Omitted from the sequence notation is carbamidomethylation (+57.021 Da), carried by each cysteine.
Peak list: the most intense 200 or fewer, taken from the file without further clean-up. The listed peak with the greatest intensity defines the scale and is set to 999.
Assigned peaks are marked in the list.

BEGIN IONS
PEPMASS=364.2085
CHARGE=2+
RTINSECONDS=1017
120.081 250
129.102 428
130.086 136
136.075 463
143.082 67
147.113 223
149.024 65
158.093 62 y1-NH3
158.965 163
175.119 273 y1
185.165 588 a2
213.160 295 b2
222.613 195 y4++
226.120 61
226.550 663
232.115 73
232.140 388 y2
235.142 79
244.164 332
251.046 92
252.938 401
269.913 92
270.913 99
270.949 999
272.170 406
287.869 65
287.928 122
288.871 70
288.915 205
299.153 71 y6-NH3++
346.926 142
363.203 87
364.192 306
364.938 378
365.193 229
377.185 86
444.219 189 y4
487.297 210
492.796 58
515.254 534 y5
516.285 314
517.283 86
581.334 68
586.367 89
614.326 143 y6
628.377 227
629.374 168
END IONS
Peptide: LVAPDGR
Confidence in the match: 0.98
Lower-ranked matches: none found
Mods: none
Precursor mass error: +0.0 ppm
Protein: Peptidase M20 dimerisation domain-containing protein (FOMPIDRAFT_1021435, S8EL29)

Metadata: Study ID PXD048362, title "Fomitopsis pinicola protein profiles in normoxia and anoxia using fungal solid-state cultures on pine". The analysed material came from Fomitopsis pinicola. Digestion enzyme: trypsin. Spectra from Orbitrap Exploris 480.